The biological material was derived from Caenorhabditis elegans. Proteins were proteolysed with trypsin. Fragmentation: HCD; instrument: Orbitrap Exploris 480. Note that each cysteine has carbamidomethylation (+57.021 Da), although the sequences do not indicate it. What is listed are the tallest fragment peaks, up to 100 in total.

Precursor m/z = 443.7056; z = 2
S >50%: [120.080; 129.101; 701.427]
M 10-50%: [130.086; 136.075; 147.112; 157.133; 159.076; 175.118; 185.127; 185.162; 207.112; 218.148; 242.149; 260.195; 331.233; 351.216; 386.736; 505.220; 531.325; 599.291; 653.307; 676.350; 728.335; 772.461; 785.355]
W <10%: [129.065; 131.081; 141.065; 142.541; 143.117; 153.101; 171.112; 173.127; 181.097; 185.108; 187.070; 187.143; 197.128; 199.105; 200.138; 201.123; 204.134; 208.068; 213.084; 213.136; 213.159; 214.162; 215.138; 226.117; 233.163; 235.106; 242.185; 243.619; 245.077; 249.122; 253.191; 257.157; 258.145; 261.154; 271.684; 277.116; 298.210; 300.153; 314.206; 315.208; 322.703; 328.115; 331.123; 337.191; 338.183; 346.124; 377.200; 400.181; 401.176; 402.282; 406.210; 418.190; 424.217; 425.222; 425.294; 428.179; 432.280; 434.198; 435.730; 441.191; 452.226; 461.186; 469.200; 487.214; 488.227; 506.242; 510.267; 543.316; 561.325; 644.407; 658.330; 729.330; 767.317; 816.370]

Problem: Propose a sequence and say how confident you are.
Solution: TGEFNYR
Conf.: very high, 98%

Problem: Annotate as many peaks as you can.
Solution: 120.080 = F immonium; 131.081 = a2; 136.075 = Y immonium; 141.065 = b2-H2O; 159.076 = b2; 175.118 = y1; 300.153 = y4++; 338.183 = y2; 452.226 = y3; 599.291 = y4; 728.335 = y5; 785.355 = y6

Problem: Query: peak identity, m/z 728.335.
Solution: m/z 728.335 is y5: the last 5 residues (EFNYR), charge 1+.

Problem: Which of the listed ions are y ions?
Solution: y1, y2, y3, y4, y5 and y6.